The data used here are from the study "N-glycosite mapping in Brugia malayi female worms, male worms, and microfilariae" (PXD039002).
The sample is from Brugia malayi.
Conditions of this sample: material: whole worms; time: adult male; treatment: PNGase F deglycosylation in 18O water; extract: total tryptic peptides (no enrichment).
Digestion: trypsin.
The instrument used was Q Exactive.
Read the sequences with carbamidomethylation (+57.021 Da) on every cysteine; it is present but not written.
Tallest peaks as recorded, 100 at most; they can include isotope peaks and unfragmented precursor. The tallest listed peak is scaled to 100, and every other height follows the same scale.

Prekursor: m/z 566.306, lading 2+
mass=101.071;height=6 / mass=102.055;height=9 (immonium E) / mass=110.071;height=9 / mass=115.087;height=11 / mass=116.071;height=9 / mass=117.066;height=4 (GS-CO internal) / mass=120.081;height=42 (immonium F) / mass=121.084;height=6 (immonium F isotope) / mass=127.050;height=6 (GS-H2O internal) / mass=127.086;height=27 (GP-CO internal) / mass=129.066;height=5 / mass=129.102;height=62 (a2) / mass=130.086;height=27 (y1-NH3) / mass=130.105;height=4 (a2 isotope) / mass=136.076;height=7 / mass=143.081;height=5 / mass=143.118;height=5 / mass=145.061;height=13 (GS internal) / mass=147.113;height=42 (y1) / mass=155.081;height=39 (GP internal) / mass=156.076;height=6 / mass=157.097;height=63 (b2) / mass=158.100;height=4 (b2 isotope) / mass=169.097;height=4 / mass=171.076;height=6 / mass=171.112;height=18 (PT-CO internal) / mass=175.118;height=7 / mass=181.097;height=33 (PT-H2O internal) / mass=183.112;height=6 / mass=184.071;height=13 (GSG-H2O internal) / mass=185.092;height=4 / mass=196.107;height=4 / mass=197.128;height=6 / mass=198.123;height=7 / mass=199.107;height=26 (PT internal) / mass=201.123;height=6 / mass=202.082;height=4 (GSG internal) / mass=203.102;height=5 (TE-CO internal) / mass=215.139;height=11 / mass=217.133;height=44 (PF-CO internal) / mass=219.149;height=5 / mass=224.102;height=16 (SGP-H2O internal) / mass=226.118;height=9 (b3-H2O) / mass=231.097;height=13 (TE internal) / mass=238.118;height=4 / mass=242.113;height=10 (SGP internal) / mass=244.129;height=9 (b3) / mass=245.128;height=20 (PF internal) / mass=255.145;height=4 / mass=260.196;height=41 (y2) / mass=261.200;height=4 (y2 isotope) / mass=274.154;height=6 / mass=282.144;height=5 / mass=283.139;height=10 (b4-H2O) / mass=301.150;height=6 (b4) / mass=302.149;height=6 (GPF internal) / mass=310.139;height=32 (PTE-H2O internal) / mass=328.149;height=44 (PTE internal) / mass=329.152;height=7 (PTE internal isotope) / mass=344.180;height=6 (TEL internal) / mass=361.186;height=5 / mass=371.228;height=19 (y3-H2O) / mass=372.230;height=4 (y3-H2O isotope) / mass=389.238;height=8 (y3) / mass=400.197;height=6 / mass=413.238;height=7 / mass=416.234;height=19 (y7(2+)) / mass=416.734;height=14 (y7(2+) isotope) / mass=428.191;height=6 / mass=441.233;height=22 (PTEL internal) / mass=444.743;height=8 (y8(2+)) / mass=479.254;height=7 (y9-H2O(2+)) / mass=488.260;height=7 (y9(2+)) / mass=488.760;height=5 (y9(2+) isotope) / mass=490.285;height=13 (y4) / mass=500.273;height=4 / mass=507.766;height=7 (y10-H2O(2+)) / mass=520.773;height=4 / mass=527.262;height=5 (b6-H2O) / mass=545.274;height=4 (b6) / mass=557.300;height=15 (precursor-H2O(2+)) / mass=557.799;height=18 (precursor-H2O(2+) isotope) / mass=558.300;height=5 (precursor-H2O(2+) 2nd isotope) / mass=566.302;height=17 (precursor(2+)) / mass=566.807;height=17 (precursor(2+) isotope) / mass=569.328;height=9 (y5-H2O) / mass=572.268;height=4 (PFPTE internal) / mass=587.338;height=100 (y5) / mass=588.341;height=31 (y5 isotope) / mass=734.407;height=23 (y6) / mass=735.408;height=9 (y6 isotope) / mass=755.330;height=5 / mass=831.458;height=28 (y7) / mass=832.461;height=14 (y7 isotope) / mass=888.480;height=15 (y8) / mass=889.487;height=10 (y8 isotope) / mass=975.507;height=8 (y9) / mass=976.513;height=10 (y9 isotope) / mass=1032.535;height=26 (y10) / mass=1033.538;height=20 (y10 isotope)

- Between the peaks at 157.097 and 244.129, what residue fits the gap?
  Measured gap 87.032 versus residue mass 87.032: a match to serine (S).

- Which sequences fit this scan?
  VGSGPFPTELK
Conf.: very high

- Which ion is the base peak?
  Peak m/z 587.338 -> y5: the last 5 residues (PTELK), charge 1+.

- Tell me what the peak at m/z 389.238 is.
  m/z 389.238 is y3: the last 3 residues (ELK), charge 1+.